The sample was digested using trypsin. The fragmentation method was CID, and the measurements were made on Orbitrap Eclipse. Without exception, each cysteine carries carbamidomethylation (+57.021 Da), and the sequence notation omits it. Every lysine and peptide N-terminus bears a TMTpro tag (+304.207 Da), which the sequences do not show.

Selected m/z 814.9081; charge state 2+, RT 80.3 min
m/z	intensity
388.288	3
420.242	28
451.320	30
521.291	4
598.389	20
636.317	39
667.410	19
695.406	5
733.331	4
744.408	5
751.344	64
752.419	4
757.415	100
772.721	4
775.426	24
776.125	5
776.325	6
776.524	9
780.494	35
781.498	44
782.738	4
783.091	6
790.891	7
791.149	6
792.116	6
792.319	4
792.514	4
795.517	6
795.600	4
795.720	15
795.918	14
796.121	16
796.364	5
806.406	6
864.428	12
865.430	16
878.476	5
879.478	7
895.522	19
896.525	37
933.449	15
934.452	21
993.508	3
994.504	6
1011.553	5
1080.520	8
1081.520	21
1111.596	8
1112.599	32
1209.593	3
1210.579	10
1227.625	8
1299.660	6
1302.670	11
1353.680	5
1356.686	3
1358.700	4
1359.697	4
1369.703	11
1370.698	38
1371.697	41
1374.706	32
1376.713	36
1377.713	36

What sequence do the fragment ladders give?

The precursor sits at m/z 814.9081 with charge 2+, so the neutral mass is 1627.802 Da.

y series, C-terminal end first, starting from the mass of water plus a proton (19.018):
y1 451.320: +432.302 = K(+304.21)
y2 598.389: +147.069 = F
y(n) 878.476: +280.087 = a gap, left open
y(n) 993.508: +115.032 = D
Last y -> MH+ (whole peptide): 635.30 = a gap, left open

The b ions, taken from the N-terminus, build up from a proton (1.007):
b1 420.242: +419.235 = D with the terminal +304.21
b2 521.291: +101.049 = T
b3 636.317: +115.026 = D
b4 751.344: +115.027 = D
b5 864.428: +113.084 = L/I
From the end of the b ladder to the whole peptide (MH+, less water): 746.37 = a gap, left open

The complement of y 598.389 lies 167.00 from b 864.428: S(+79.97)

Match = DTDDIS(+79.97)FK, mass (calc.) = 1627.799 Da. Caveat: nothing in these steps tells L from I.

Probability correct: 0.99
Explained peaks:
451.32  y1
598.39  y2
878.48  y4
993.51  y5
420.24  b1
521.29  b2
636.32  b3
751.34  b4
864.43  b5
667.41  y3-H3PO4
780.49  y4-H3PO4
895.52  y5-H3PO4
1111.60  y7-H3PO4
733.33  b4-H2O
933.45  b6-H3PO4
1080.52  b7-H3PO4